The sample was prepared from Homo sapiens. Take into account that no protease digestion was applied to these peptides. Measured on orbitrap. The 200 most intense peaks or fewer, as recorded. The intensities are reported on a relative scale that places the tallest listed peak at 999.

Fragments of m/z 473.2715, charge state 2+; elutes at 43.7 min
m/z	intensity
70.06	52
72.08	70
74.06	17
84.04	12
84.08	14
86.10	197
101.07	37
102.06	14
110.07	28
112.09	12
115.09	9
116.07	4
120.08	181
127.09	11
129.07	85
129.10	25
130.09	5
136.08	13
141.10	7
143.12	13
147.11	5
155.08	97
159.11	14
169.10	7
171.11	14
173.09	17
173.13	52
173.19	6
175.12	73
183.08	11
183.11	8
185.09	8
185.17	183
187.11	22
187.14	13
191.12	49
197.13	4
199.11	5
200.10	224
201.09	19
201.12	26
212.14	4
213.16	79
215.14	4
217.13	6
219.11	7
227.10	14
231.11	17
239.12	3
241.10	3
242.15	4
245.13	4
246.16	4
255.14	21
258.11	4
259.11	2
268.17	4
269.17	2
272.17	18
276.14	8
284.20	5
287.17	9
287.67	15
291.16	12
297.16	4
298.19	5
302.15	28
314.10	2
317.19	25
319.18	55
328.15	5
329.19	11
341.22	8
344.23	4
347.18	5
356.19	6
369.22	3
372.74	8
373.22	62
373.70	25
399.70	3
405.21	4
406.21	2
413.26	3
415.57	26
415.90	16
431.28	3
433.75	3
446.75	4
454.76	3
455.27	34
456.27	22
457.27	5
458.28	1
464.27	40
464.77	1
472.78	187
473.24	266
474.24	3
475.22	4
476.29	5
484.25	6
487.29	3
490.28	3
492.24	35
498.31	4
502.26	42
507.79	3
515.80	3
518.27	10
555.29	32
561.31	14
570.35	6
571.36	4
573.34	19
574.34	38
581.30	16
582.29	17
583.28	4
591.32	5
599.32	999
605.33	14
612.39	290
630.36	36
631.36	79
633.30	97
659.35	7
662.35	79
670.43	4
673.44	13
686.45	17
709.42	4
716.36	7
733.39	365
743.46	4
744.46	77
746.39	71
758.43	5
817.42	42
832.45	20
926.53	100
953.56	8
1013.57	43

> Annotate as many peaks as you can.
175.12 is y1, 405.21 is y3, 492.24 is y4, 605.33 is y5, 662.35 is y6, 733.39 is y7, 832.45 is y8, 213.16 is b2, 284.20 is b3, 341.22 is b4, 475.22 is y4-NH3, 716.36 is y7-NH3, 185.17 is a2, 464.27 is precursor-H2O 2+, 242.15 is internal AGL, 72.08 is Imm-V, 74.06 is Imm-T, 84.04 is Imm-E-H2O, 86.10 is Imm-L/I, 102.06 is Imm-E, 112.09 is Imm-R-NH3, 406.21 is y3 iso1, 464.77 is precursor-H2O 2+ iso1

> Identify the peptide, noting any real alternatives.
LVAGLSTER
Match confidence: 99%